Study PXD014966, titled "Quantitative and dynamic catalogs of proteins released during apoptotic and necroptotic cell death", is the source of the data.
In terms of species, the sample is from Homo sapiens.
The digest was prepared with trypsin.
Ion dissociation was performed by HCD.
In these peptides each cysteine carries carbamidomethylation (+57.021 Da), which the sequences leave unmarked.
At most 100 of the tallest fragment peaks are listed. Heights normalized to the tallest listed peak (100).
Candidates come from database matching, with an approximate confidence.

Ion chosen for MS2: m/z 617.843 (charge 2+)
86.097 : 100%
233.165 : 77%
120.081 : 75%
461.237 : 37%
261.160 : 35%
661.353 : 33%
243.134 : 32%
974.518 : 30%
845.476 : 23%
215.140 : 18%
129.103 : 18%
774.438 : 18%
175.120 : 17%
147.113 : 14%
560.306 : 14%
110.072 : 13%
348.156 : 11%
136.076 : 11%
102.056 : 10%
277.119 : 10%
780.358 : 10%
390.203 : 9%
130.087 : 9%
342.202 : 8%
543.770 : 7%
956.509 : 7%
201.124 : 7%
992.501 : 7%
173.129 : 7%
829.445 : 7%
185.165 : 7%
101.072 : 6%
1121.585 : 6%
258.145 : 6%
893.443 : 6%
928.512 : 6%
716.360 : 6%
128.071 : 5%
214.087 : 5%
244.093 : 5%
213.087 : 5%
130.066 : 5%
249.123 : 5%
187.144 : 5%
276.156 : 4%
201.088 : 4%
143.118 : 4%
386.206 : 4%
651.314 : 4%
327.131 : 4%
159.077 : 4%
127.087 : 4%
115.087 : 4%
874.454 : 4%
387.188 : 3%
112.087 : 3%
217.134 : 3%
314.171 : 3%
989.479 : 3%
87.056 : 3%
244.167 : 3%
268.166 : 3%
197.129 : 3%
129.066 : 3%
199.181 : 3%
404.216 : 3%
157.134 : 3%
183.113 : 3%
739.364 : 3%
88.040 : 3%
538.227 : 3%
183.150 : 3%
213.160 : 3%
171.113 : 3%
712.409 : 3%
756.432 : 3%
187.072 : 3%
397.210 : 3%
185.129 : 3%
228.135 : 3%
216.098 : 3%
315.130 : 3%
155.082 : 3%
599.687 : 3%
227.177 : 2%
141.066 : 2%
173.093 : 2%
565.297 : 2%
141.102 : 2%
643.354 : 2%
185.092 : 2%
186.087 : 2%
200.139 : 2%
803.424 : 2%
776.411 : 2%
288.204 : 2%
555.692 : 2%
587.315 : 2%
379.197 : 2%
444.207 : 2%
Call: LFEALTVGQEK [strong]
Modified residues: none
Calculated monoisotopic mass: 1233.6605 Da
Bond coverage: 10 of 10
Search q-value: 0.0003
Source protein: DENN domain-containing protein 3 (DENND3, A2RUS2)
Position in protein: 672-682
Organism: Homo sapiens
Fragment annotation:
- 147.113: y1
- 276.156: y2
- 404.216: y3
- 560.306: y5
- 661.353: y6
- 845.476: y8
- 974.518: y9
- 1121.585: y10
- 261.160: b2
- 390.203: b3
- 461.237: b4
- 774.438: b7
- 129.103: y1-H2O
- 130.087: y1-NH3
- 258.145: y2-H2O
- 386.206: y3-H2O
- 387.188: y3-NH3
- 444.207: y4-NH3
- 956.509: y9-H2O
- 756.432: b7-H2O
- 233.165: a2
- 157.134: internal AL-CO
- 173.093: internal EA-CO
- 173.129: internal TV-CO
- 183.113: internal TV-H2O
- 185.129: internal AL
- 186.087: internal GQ
- 187.144: internal LT-CO
- 197.129: internal LT-H2O
- 201.088: internal EA
- 201.124: internal TV
- 215.140: internal LT
- 249.123: internal FE-CO
- 277.119: internal FE
- 314.171: internal EAL
- 315.130: internal GQE
- 348.156: internal FEA
- 86.097: Imm-L/I
- 101.072: Imm-Q
- 102.056: Imm-E
- 120.081: Imm-F